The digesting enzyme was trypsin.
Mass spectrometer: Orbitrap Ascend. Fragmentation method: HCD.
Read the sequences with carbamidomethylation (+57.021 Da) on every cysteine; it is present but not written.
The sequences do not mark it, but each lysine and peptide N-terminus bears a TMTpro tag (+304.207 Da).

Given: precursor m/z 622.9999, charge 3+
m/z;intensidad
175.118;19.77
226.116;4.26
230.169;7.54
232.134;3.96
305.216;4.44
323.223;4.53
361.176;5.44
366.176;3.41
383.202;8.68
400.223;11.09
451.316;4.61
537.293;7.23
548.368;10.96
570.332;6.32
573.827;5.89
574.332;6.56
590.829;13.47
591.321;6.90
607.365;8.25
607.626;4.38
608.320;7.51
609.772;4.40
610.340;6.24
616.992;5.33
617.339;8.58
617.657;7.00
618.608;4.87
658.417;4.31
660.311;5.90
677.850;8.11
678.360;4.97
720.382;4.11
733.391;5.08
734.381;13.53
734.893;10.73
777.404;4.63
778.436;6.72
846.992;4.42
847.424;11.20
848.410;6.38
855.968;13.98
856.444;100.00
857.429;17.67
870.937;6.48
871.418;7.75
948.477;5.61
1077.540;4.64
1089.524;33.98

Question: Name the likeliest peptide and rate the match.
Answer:
1. LTRDETNYGIPQR (99%)

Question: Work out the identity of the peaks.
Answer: y(1) = 175.118, y(3) = 400.223, y(5) = 570.332, y(6) = 733.391, y(7) = 847.424, y(8) = 948.477, y(9) = 1077.540, b(9)++ = 677.850, b(10)++ = 734.381, y(3)-NH3 = 383.202, b(3)-NH3 = 658.417, parent-H2O+++ = 616.992, parent-NH3+++ = 617.339

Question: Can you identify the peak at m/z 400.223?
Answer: Identity of m/z 400.223: y(3) - the last 3 residues (PQR), charge 1+.

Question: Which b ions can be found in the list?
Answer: b9 and b10.